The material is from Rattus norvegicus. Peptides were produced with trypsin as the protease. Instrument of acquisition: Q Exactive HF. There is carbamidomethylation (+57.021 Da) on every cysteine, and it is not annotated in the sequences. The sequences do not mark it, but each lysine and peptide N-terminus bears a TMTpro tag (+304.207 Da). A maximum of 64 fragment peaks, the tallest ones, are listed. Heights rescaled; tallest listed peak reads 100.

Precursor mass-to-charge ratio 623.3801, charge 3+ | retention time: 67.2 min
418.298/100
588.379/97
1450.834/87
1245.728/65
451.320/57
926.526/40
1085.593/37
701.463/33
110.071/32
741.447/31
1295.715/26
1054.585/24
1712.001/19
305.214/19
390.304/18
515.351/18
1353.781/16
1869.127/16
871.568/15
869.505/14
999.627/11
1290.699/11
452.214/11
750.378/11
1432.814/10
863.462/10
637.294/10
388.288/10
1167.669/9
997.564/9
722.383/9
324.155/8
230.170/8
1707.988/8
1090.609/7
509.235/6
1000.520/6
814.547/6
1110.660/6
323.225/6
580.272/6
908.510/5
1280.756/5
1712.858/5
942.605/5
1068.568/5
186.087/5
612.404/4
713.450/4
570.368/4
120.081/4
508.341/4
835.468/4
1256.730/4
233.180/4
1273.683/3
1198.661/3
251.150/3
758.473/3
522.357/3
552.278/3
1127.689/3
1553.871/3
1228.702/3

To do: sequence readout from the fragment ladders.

The precursor ion (m/z 623.3801, charge 3+) has a neutral mass of 1867.118 Da.

Here is the y series, read from the C-terminus and starting from water plus a proton (19.018):
y1 451.320: +432.302 = K(+304.21)
y2 588.379: +137.059 = H
y3 701.463: +113.084 = L/I
y4 814.547: +113.084 = L/I
y5 871.568: +57.021 = G
y6 942.605: +71.037 = A
y7 999.627: +57.022 = G
y8 1127.689: +128.062 = Q
y9 1256.730: +129.041 = E
y10 1353.781: +97.051 = P
y11 1450.834: +97.053 = P
Taking the last y ion from MH+ leaves 417.29 = L/I with the terminal +304.21

From a start of one proton (1.007), the b ions read from the N-terminal end:
b1 418.298: +417.291 = L/I with the terminal +304.21
b2 515.351: +97.053 = P
b3 612.404: +97.053 = P
b4 741.447: +129.043 = E
b5 869.505: +128.058 = Q
b6 926.526: +57.021 = G
b7 997.564: +71.038 = A
b8 1054.585: +57.021 = G
b9 1167.669: +113.084 = L/I
b10 1280.756: +113.087 = L/I
Delta mass, final b ion to full peptide (MH+ minus water): 569.36 = a gap that could be H + K(+304.21)

Calculated mass 1867.118 Da; matched peptide LPPEQGAGLLHK. Caveat: nothing in these steps tells L from I.

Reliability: 0.99
Identified fragments: 110.071 [Imm-H], 186.087 [int QG], 251.150 [int LH], 305.214 [intact tag], 324.155 [int PPE], 390.304 [a1], 418.298 [b1], 451.320 [y1], 452.214 [int PPEQ], 509.235 [int PPEQG], 515.351 [b2], 570.368 [y2-H2O], 580.272 [int PPEQGA], 588.379 [y2], 612.404 [b3], 701.463 [y3], 713.450 [a4], 741.447 [b4], 814.547 [y4], 869.505 [b5], 871.568 [y5], 908.510 [b6-H2O], 926.526 [b6], 942.605 [y6], 997.564 [b7], 999.627 [y7], 1054.585 [b8], 1110.660 [y8-NH3], 1127.689 [y8], 1167.669 [b9], 1256.730 [y9], 1280.756 [b10], 1353.781 [y10], 1432.814 [y11-H2O], 1450.834 [y11]